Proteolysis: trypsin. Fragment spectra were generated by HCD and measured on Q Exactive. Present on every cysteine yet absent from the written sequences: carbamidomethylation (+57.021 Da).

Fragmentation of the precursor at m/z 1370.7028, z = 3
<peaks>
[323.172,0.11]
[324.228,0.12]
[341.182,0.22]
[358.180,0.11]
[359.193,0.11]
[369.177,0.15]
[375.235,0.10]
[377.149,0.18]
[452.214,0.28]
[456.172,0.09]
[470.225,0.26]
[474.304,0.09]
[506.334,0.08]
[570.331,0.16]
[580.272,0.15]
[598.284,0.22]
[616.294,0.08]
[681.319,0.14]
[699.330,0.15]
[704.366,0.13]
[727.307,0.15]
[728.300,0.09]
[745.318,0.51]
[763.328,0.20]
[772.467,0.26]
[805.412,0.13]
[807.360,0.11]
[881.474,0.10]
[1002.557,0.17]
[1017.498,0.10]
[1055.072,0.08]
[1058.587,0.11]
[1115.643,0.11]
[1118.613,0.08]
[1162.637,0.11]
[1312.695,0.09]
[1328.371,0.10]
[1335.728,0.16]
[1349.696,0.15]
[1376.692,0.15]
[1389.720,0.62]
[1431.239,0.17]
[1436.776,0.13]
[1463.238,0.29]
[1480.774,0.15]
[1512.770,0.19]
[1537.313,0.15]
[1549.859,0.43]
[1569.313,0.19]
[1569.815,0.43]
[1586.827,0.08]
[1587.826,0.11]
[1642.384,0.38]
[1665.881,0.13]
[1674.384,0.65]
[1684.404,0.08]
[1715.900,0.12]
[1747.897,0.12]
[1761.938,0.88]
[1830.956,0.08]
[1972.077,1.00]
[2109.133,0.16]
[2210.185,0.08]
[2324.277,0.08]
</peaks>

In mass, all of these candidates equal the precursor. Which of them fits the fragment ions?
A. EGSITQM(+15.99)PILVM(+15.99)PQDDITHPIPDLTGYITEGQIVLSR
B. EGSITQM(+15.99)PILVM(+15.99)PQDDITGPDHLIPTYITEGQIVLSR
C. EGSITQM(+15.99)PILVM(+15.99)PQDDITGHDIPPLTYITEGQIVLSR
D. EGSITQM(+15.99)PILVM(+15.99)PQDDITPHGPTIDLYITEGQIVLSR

Result: A, EGSITQM(+15.99)PILVM(+15.99)PQDDITHPIPDLTGYITEGQIVLSR. Series b and y, matched ions: 22 for A, 16 for B, 16 for C and 16 for D.

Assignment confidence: very strong, 99%
Fragment ions: internal PIL = 324.23 | internal M(+15.99)PI = 358.18 | internal GSIT = 359.19 | b4-H2O = 369.18 | y3 = 375.24 | internal TQM(+15.99) = 377.15 | internal PQDD = 456.17 | b5-H2O = 470.23 | y4 = 474.30 | internal PILVM(+15.99) = 570.33 | b6-H2O = 598.28 | b6 = 616.29 | b7-CH4SO = 699.33 | b7-H2O = 745.32 | b7 = 763.33 | y7 = 772.47 | y16++ = 881.47 | y9 = 1002.56 | y19++ = 1055.07 | y10 = 1115.64 | y12 = 1335.73 | y25++ = 1389.72 | y26-CH4SO++ = 1431.24 | y13 = 1436.78 | y26++ = 1463.24 | y27-CH4SO++ = 1480.77 | y27++ = 1512.77 | y28-CH4SO++ = 1537.31 | y14 = 1549.86 | y28++ = 1569.31 | y28++ M+1 = 1569.82 | y30-CH4SO++ = 1642.38 | y30-NH3++ = 1665.88 | y30++ = 1674.38 | y31-CH4SO++ = 1715.90 | y31++ = 1747.90 | y16 = 1761.94 | y18 = 1972.08 | y19 = 2109.13 | y20 = 2210.19